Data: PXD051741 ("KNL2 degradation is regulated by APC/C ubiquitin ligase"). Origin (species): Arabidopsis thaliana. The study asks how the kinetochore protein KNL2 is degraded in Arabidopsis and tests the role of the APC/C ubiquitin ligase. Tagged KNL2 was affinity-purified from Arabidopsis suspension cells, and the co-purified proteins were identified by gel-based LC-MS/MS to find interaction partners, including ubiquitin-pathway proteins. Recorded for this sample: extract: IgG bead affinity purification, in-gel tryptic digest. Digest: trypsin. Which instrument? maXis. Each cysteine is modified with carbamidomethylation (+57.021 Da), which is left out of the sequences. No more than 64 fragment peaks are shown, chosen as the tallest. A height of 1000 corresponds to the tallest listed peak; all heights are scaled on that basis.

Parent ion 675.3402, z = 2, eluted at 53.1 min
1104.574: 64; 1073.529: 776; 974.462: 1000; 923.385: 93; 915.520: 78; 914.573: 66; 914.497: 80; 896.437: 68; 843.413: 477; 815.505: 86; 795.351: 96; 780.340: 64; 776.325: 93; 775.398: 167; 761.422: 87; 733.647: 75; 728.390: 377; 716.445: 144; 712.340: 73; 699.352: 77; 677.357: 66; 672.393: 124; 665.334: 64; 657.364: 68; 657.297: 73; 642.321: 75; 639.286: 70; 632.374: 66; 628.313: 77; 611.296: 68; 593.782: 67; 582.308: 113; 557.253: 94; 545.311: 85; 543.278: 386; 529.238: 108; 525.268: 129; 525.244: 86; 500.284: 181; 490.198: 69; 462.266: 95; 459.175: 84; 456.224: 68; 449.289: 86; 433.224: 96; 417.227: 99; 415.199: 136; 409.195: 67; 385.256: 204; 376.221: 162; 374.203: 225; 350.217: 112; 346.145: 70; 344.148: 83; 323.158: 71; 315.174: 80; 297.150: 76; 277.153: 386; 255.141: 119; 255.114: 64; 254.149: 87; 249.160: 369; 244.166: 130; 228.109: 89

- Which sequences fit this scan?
  1. YLVMDVEDIPR 0.99

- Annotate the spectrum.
  385.256 is y3 | 500.284 is y4 | 728.390 is y6 | 843.413 is y7 | 974.462 is y8 | 1073.529 is y9 | 277.153 is b2 | 376.221 is b3 | 255.141 is y2-NH3 | 249.160 is a2